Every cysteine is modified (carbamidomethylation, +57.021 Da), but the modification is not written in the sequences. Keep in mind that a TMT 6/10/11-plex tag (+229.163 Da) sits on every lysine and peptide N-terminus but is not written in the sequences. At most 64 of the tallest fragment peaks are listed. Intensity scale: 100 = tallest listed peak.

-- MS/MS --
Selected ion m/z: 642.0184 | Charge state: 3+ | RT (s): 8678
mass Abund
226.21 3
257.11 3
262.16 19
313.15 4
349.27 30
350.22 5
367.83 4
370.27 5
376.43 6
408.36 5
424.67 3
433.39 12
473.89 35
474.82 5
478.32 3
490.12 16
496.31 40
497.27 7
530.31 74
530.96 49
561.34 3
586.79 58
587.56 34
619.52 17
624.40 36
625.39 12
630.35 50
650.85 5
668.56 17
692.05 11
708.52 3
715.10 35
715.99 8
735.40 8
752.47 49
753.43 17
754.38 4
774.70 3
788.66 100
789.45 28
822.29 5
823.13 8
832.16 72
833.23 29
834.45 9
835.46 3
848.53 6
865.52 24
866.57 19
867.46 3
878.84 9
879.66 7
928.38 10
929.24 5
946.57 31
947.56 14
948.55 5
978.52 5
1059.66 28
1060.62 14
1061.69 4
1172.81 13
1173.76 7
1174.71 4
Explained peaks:
262.16,y2+ +SR
349.27,y3+ +S
496.31,y4+ +F
624.40,y5+ +Q
752.47,y6+ +Q
865.52,y7+ +L
433.39,y7++
978.52,y8+ +L
490.12,y8++
946.57,b6+
473.89,b6++
1059.66,b7+ +L
530.31,b7++
1172.81,b8+ +L
586.79,b8++
650.85,b9++ +Q
715.10,b10++ +Q
788.66,b11++ +F
832.16,b12++ +S
478.32,y4-H2O+
735.40,y6-NH3+
848.53,y7-NH3+
823.13,b12-H2O++
350.22,y3+ 13C
497.27,y4+ 13C
625.39,y5+ 13C
753.43,y6+ 13C
947.56,b6+ 13C
1060.62,b7+ 13C
1173.76,b8+ 13C
Best hit: LEMTELLLQQFSSR
ID confidence: 99%
PTMs: only the fixed ones
Theoretical neutral mass: 1923.0338 Da
Precursor error: -0.2 ppm
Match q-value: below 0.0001
Protein match: Golgin subfamily A member 2 (GOLGA2, Q08379)
Residues: 342-355
Residues whose order the peaks leave open: L1-L6, S13-R14

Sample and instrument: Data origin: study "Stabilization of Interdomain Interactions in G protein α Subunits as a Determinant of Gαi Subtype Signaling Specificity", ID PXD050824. In terms of species, the sample is from Homo sapiens. Protease for the digest: trypsin. Instrument and fragmentation method: Orbitrap Fusion, CID. Low-resolution MS/MS; allow 0.5 m/z on fragment masses.